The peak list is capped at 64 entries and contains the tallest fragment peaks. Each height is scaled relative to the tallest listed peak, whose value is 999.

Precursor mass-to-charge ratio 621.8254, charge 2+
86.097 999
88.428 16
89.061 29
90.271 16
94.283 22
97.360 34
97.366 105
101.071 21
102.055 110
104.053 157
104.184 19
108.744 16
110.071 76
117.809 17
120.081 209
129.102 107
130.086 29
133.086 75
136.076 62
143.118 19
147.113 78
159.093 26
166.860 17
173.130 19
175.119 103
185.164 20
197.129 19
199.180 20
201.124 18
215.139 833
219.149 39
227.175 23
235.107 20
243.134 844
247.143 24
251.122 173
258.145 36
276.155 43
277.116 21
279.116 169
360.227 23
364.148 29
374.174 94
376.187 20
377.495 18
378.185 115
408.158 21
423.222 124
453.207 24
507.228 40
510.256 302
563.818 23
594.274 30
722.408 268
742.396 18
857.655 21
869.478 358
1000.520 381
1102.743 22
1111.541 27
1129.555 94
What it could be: {"LEMFVISFEK": "99%"}
Modified residues: none
Monoisotopic mass: 1241.6366 Da
Error: -0.3 ppm
Matched intensity: 86%
Bond coverage: 8 of 9
From protein: Transcriptional regulator, CarD family (Pden_1825, A1B328)
Residues: 38-47
Species: Paracoccus denitrificans
Order taken from the database: V5-I6
Labelled peaks: 86.10 = L/I immonium, 102.06 = E immonium, 104.05 = M immonium, 120.08 = F immonium, 129.10 = y_1-H2O, 130.09 = y_1-NH3, 147.11 = y_1, 173.13 = internal-IS-CO, 201.12 = internal-IS, 215.14 = a_2, 219.15 = internal-FV-CO, 235.11 = internal-SF, 243.13 = b_2, 247.14 = internal-FV, 251.12 = internal-MF-CO, 258.15 = y_2-H2O, 276.16 = y_2, 277.12 = internal-FE, 279.12 = internal-MF, 360.23 = internal-FVI, 364.15 = internal-SFE, 374.17 = b_3, 378.19 = internal-MFV, 408.16 = internal-EMF, 423.22 = y_3, 507.23 = internal-EMFV, 510.26 = y_4, 722.41 = y_6, 869.48 = y_7, 1000.52 = y_8, 1111.54 = y_9-H2O, 1129.56 = y_9

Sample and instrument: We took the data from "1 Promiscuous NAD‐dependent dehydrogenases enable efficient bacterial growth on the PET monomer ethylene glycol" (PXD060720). The material is from Paracoccus denitrificans SD1. Conditions of this sample: material: cells. Proteolysis was carried out with trypsin. Instrument used: Orbitrap Exploris 480. Fragmentation used: HCD.